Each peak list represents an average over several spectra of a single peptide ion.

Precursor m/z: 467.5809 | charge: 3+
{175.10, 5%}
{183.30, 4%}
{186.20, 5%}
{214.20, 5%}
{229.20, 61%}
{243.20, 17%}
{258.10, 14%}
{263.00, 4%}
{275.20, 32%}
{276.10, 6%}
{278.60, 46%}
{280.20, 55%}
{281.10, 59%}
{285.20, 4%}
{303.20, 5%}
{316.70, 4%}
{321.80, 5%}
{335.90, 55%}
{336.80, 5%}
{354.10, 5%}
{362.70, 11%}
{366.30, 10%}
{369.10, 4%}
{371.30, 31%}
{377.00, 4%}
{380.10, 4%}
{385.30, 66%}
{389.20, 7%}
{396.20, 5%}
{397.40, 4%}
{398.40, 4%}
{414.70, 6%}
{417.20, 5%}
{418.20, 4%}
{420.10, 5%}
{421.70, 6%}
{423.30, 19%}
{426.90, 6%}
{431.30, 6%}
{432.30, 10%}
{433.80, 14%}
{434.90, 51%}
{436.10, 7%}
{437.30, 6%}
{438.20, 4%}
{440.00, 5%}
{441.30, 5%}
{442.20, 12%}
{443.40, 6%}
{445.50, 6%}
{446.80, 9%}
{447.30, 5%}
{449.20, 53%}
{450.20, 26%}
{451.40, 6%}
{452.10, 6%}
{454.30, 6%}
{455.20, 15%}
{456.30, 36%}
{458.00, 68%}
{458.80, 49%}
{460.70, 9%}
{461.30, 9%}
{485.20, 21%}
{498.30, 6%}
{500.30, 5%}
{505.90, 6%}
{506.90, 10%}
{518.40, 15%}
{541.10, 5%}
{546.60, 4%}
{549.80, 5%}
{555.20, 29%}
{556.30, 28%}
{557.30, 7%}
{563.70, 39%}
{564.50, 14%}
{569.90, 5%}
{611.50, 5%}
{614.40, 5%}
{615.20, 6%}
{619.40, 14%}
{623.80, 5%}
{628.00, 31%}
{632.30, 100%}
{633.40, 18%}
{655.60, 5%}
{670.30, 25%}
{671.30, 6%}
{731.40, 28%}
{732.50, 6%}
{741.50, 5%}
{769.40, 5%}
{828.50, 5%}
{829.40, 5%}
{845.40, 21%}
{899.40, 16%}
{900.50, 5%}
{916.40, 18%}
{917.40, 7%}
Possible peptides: {"HHPLANVNELEK": "firm"}
Mods: none | Elemental formula: C61H97N19O19 | Matched intensity: 42% | Source protein: ATP synthase assembly factor fmc1, mitochondrial (fmc1, G2TRM0) | Taxon: Schizosaccharomyces pombe | Order not fixed by the main ion series: P3-L4, L10-E11
Fragment matches: 389.20 -> y3 | 518.40 -> y4 | 632.30 -> y5 | 731.40 -> y6 | 366.30 -> y6 2+ | 845.40 -> y7 | 423.30 -> y7 2+ | 916.40 -> y8 | 275.20 -> b2 | 485.20 -> b4 | 243.20 -> b4 2+ | 278.60 -> b5 2+ | 670.30 -> b6 | 335.90 -> b6 2+ | 769.40 -> b7 | 385.30 -> b7 2+ | 442.20 -> b8 2+ | 506.90 -> b9 2+ | 628.00 -> b11 2+ | 899.40 -> y8-NH3 | 354.10 -> b3-H2O | 258.10 -> y2-H2O or b2-NH3 | 563.70 -> y10 2+ or b10 2+ | 633.40 -> y5 iso1 | 671.30 -> b6 iso1 | 732.50 -> y6 iso1 | 900.50 -> y8-NH3 iso1 | 917.40 -> y8 iso1

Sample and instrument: The sample under study is from Schizosaccharomyces pombe. These are CID spectra. Low-resolution MS/MS; allow 0.5 m/z on fragment masses.